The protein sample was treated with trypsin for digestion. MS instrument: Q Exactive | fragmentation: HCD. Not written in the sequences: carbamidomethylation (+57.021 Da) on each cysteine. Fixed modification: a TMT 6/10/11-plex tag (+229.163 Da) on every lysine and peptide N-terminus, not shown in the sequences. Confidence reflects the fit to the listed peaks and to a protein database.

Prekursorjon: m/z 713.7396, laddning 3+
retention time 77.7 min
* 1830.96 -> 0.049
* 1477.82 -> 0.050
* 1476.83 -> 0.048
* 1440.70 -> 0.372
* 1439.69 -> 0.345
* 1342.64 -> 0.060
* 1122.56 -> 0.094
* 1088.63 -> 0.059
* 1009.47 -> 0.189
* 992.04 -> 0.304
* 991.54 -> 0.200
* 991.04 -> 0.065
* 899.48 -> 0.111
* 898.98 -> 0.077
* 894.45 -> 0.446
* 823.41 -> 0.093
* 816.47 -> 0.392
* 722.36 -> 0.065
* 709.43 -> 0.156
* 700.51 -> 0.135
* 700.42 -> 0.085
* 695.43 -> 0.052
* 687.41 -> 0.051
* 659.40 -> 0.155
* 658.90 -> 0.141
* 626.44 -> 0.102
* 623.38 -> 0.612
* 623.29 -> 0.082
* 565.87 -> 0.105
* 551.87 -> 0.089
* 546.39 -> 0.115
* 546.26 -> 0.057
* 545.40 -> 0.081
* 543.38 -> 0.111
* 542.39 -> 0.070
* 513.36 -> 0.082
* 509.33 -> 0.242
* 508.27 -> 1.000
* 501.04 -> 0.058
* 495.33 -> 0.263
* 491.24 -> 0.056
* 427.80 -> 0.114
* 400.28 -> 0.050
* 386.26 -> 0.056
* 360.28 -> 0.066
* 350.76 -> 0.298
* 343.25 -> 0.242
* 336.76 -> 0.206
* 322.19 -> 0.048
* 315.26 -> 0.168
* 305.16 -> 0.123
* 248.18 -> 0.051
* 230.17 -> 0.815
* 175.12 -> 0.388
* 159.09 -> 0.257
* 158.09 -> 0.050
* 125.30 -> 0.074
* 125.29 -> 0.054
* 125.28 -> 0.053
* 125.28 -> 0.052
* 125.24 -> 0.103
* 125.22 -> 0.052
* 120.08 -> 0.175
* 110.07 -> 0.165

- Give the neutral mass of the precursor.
  2138.197 Da = 3 × (m/z − 1.00728).

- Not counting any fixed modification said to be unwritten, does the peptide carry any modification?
  No reportable modification.

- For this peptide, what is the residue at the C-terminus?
  It is arginine (R).

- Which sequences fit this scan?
  LKPGYLDATVDWFR
P(correct): 0.99

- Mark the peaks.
  y3 508.27; whole tag 230.17; b7^2 623.38; y7 894.45; b11^2 816.47; y1 175.12; y12 iso1 1440.70; y12 1439.69; b2^2 350.76; imm W 159.09; b1 343.25; b5^2 509.33; y8 1009.47; imm F 120.08; a1 315.26; b9^2 709.43; b8^2 iso1 659.40; b8^2 658.90; b2 700.51; y2-NH3 305.16; b4^2 427.80; y13^2 iso1 899.48; b6^2 565.87; y9 1122.56; y6 823.41; b9-H2O^2 700.42; y4 623.29; y13^2 898.98; y5 722.36; y11 1342.64; int PGYLD 546.26; y3-NH3 491.24; y1-NH3 158.09; y2 322.19

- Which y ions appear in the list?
  y1, y2, y3, y4, y5, y6, y7, y8, y9, y11, y12 and y13.